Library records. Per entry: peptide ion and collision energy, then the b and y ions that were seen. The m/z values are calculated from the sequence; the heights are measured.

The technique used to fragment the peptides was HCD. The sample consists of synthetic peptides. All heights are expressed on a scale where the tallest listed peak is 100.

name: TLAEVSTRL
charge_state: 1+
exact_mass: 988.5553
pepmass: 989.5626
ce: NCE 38
moz: [215.139,286.176,288.203,389.251,415.219,476.283,514.287,575.351,858.468]
intensity: [100.0,91.0,15.0,9.0,97.0,20.0,15.0,68.0,37.0]
annotation: ["b2+","b3+","y2+","y3+","b4+","y4+","b5+","y5+","b8+"]

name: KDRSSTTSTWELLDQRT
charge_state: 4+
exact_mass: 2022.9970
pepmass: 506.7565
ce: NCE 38
moz: [120.066,244.129,276.167,316.672,338.175,388.698,404.225,432.215,482.738,487.262,519.252,530.775,574.294,575.778,632.336,640.299,675.342,696.841,745.420,776.390,863.422,874.463,948.458,964.469,1150.549]
intensity: [28.0,1.0,4.0,4.0,2.0,4.0,100.0,6.0,11.0,1.0,60.0,2.0,2.0,11.0,41.0,11.0,6.0,2.0,20.0,4.0,4.0,5.0,1.0,8.0,5.0]
annotation: ["y1+","b2+","y2+","y5++","b6++","b7++","y3+","b8++","b9++","b4+","y4+","y8++","b5+","b10++","y5+","b11++","b6+","b12++","y6+","b7+","b8+","y7+","y16++","b9+","b10+"]

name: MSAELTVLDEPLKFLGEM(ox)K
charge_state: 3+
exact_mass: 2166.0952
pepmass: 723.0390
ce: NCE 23
moz: [219.080,290.117,294.148,419.159,480.212,532.244,539.802,604.323,633.291,661.837,718.379,732.360,767.913,818.437,874.979,939.500,975.019,1018.535]
intensity: [36.4,9.1,3.0,21.2,3.0,15.1,3.0,9.1,6.1,12.1,36.4,6.1,33.3,100.0,60.6,33.3,87.9,87.9]
annotation: ["b2+","b3+","y2+","b4+","y4+","b5+","y9++","y10++","b6+","y11++","y12++","b7+","y13++","y14++","y15++","y16++","y17++","y18++"]

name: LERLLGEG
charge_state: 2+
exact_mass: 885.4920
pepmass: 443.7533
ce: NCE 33
moz: [205.082,243.134,256.663,262.103,341.716,399.235,406.237,512.319,625.403,644.373,682.425,773.415,811.467]
intensity: [5.3,6.3,2.1,7.4,2.1,42.1,1.1,37.9,53.7,32.6,100.0,36.8,17.9]
annotation: ["y2+","b2+","b4++","y3+","b6++","b3+","b7++","b4+","b5+","y6+","b6+","y7+","b7+"]

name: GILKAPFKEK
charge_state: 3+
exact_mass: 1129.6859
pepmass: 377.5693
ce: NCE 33
moz: [147.113,171.113,276.155,284.197,324.689,360.208,404.250,412.292,424.255,480.797,483.329,551.319,580.382,648.372,719.409,847.504]
intensity: [16.0,21.0,23.0,4.0,24.0,7.0,48.0,3.0,24.0,13.0,23.0,28.0,2.0,100.0,92.0,11.0]
annotation: ["y1+","b2+","y2+","b3+","y5++","y6++","y3+","b4+","y7++","y8++","b5+","y4+","b6+","y5+","y6+","y7+"]

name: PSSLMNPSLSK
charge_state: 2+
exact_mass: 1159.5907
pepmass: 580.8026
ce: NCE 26
moz: [147.113,185.092,234.145,272.124,347.229,385.208,516.249,531.314,630.292,645.357,776.397,889.481,927.460,976.513,1063.545]
intensity: [6.5,45.2,19.4,19.4,6.5,19.4,12.9,48.4,12.9,38.7,70.9,29.0,6.5,100.0,87.1]
annotation: ["y1+","b2+","y2+","b3+","y3+","b4+","b5+","y5+","b6+","y6+","y7+","y8+","b9+","y9+","y10+"]

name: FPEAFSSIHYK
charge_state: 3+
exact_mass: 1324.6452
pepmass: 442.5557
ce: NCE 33
moz: [147.113,224.121,245.128,280.663,310.176,324.179,367.695,374.171,441.229,445.208,447.235,476.748,541.269,560.319,589.796,592.277,647.351,734.383,881.452,952.489,1081.531]
intensity: [24.0,20.0,23.0,6.0,62.0,8.0,12.0,11.0,15.0,38.0,100.0,8.0,4.0,23.0,14.0,5.0,40.0,83.0,30.0,36.0,19.0]
annotation: ["y1+","y3++","b2+","y4++","y2+","y5++","y6++","b3+","y7++","b4+","y3+","y8++","y9++","y4+","y10++","b5+","y5+","y6+","y7+","y8+","y9+"]

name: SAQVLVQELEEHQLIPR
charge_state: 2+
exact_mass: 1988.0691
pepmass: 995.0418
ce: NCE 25
moz: [159.076,175.119,272.172,287.135,385.256,386.203,498.340,499.287,598.356,626.398,682.346,696.367,726.414,745.902,763.457,802.444,851.978,855.457,892.500,907.986,916.007,951.526,968.541,1021.543,1097.584,1134.627,1226.626,1263.669,1363.685,1391.728,1490.796,1603.880,1604.828,1702.949,1717.912,1814.965]
intensity: [3.0,8.0,100.0,28.0,27.0,39.0,12.0,40.0,25.0,19.0,8.0,6.0,5.0,11.0,21.0,14.0,14.0,14.0,20.0,4.0,10.0,2.0,8.0,25.0,4.0,22.0,4.0,25.0,7.0,43.0,29.0,16.0,20.0,2.0,32.0,1.0]
annotation: ["b2+","y1+","y2+","b3+","y3+","b4+","y4+","b5+","b6+","y5+","b12++","y11++","b7+","y12++","y6+","y13++","y14++","b8+","y7+","b16++","y15++","y16++","b9+","y8+","b10+","y9+","b11+","y10+","b12+","y11+","y12+","y13+","b14+","y14+","b15+","b16+"]

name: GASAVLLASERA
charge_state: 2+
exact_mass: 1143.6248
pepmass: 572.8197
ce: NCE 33
moz: [129.066,216.098,246.156,287.135,375.199,386.203,462.231,499.287,533.268,612.372,646.352,683.409,759.436,858.504,929.541,1016.573]
intensity: [5.0,13.0,7.0,25.0,6.0,17.0,31.0,9.0,64.0,2.0,72.0,1.0,100.0,35.0,8.0,6.0]
annotation: ["b2+","b3+","y2+","b4+","y3+","b5+","y4+","b6+","y5+","b7+","y6+","b8+","y7+","y8+","y9+","y10+"]

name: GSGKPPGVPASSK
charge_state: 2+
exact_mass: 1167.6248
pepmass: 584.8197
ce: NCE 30
moz: [147.113,234.145,321.177,330.177,371.708,420.235,427.230,484.282,489.267,512.793,645.357,680.373,742.409,839.462,848.462,935.495,1022.527]
intensity: [2.0,2.0,3.0,6.0,2.0,18.0,4.0,1.0,17.0,1.0,4.0,8.0,14.0,100.0,1.0,1.0,1.0]
annotation: ["y1+","y2+","y3+","b4+","y8++","y9++","b5+","y10++","y5+","y11++","y7+","b8+","y8+","y9+","b10+","b11+","b12+"]

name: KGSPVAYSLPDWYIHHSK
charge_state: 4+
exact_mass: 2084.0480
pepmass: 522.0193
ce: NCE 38
moz: [147.113,186.124,234.145,235.142,273.156,352.192,370.208,371.204,394.861,469.277,485.748,508.263,540.314,543.262,591.788,621.347,648.330,703.377,784.410,790.409,970.489,1085.516,1182.569]
intensity: [14.0,11.0,35.0,4.0,37.0,15.0,51.0,56.0,4.0,69.0,8.0,65.0,100.0,9.0,71.0,36.0,4.0,19.0,43.0,23.0,37.0,21.0,29.0]
annotation: ["y1+","b2+","y2+","b5++","b3+","b7++","b4+","y3+","y9+++","b5+","y7++","y4+","b6+","y8++","y9++","y5+","y10++","b7+","y6+","b8+","y7+","y8+","y9+"]

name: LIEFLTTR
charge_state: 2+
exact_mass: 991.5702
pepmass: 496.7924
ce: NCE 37
moz: [175.119,227.175,276.167,356.218,377.214,490.298,637.367,766.409,879.493]
intensity: [18.0,27.0,8.0,4.0,22.0,21.0,46.0,100.0,11.0]
annotation: ["y1+","b2+","y2+","b3+","y3+","y4+","y5+","y6+","y7+"]

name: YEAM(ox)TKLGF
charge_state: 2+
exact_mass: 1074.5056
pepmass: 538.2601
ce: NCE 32
moz: [166.086,223.108,293.113,336.192,356.689,364.150,392.207,456.728,464.287,511.186,565.334,612.233,712.370,740.328,783.407,853.412,910.434,912.450]
intensity: [38.0,23.0,100.0,8.0,6.0,24.0,11.0,1.0,28.0,4.0,53.0,3.0,29.0,3.0,99.0,4.0,3.0,20.0]
annotation: ["y1+","y2+","b2+","y3+","y6++","b3+","y7++","y8++","y4+","b4+","y5+","b5+","y6+","b6+","y7+","b7+","b8+","y8+"]